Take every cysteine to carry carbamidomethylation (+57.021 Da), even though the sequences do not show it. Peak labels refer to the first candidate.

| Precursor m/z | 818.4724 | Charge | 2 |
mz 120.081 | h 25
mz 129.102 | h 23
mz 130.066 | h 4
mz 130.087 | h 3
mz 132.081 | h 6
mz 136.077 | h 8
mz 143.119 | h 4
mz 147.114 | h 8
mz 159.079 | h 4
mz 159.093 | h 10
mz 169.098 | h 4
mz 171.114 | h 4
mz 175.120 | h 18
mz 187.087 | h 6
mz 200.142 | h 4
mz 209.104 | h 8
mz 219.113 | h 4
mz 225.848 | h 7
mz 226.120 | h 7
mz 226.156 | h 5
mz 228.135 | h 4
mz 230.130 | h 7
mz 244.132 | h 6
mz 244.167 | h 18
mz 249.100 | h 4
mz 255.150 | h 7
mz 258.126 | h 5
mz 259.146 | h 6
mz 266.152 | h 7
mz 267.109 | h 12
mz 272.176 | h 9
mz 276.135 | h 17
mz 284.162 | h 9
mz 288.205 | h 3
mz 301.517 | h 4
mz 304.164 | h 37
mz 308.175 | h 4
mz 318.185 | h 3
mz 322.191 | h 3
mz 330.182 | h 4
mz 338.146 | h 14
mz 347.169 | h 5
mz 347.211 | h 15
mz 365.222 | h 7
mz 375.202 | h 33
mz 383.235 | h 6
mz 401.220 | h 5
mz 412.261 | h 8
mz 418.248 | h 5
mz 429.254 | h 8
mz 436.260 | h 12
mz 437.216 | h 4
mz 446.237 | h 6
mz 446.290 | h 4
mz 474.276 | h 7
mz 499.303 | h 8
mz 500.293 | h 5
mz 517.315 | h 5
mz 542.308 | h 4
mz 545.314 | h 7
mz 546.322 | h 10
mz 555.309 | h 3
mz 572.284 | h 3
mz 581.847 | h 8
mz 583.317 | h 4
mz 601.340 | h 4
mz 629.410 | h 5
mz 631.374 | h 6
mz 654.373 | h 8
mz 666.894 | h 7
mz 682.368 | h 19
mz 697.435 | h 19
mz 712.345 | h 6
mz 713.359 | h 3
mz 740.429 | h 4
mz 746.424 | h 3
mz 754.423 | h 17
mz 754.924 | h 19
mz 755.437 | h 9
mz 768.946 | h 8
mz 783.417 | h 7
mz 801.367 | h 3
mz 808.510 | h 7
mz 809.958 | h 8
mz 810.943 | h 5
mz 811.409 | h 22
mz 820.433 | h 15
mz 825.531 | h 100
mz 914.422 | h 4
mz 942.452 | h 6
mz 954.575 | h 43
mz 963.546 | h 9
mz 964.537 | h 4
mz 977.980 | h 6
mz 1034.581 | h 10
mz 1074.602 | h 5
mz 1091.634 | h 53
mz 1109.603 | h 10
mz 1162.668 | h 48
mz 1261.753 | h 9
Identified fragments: 825.531 -> y8, 1091.634 -> y10, 1162.668 -> y11, 954.575 -> y9, 304.164 -> b3, 375.202 -> b4, 120.081 -> imm(F), 129.102 -> a2, 811.409 -> b8, 682.368 -> b7, 276.135 -> internal GFA, 347.211 -> a4, 338.146 -> internal AHE, 267.109 -> internal HE, 546.322 -> y10++, 1261.753 -> y12, 209.104 -> internal AH, 809.958 -> parent-NH3++, 581.847 -> y11++, 147.114 -> y1, 768.946 -> y15++, 654.373 -> a7, 783.417 -> a8, 808.510 -> y8-NH3, 474.276 -> b5, 666.894 -> y13++, 545.314 -> b6, 631.374 -> y12++, 629.410 -> y6, 517.315 -> a6, 1074.602 -> y10-NH3, 219.113 -> internal FA, 171.114 -> internal AV, 740.429 -> y14++, 143.119 -> internal AV-CO, 308.175 -> internal VAH, 249.100 -> internal HE-H2O, 437.216 -> internal VAHE, 318.185 -> internal FAV, 130.087 -> y1-NH3
Peptide call: VGFAVAHEPVAAALRK, 99%
Mods: none | Molecular formula: C75H122N22O19 | Theoretical neutral mass: 1634.9257 Da | Error: +2.8 ppm | Intensity explained: 60% | Residues the ladder does not order: P9-V10, A11-R15

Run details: Sample: Streptomyces peucetius subsp. caesius. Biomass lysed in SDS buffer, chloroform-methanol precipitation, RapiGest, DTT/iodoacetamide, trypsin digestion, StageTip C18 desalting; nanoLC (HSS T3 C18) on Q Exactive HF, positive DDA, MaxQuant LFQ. Proteolytic enzyme: trypsin. How were the spectra acquired? On Q Exactive HF, using HCD.